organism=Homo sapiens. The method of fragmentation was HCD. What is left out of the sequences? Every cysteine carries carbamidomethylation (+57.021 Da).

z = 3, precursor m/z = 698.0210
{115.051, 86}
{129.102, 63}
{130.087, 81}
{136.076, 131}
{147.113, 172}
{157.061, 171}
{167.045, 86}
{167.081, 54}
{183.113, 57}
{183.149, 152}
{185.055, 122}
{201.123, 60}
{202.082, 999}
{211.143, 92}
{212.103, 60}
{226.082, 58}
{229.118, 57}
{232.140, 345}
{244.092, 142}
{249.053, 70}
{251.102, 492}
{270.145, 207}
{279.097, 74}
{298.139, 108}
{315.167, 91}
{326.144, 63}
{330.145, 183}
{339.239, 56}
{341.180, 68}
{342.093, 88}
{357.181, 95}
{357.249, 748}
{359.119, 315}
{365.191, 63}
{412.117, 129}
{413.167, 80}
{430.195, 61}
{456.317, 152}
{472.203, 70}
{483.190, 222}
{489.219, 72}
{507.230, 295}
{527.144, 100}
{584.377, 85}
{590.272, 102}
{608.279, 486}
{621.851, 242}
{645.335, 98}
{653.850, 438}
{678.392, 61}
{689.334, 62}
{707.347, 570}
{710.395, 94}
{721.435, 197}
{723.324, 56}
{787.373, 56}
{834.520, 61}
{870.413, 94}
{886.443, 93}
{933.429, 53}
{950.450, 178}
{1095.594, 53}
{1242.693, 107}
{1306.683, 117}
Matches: {"SNLDQDLPNNM[+15.9949]IHQVPIK": "almost certain"}
Modifications: oxidation on M11
Elemental formula: C89H146N26O30S
Monoisotopic mass: 2091.0419 Da
Error: -0.3 ppm
Cleavages seen: 12 of 17
Source protein: UDP-glucose:glycoprotein glucosyltransferase 1 (UGGT1, Q9NYU2)
Taxon: Homo sapiens
Observed mass: 2091.041 Da
Peaks accounted for:
ion	m/z
b2	202.082
y3	357.249
y11^2	653.850
internal DQD	359.119
y11-CH4SO^2	621.851
y6	721.435
y1	147.113
y4	456.317
b2-NH3	185.055
y11	1306.683
b3-NH3	298.139
y11-CH4SO	1242.693
y11-NH3^2	645.335
y12^2	710.395
b3	315.167
y5	584.377
y1-NH3	130.087
b4-NH3	413.167
internal LDQD	472.203
y1-H2O	129.102
internal HQV	365.191
internal PNN	326.144
y12-CH4SO^2	678.392
y7	834.520
b4	430.195
y3-H2O	339.239
internal PNNM[+15.9949]IH	723.324
y9	1095.594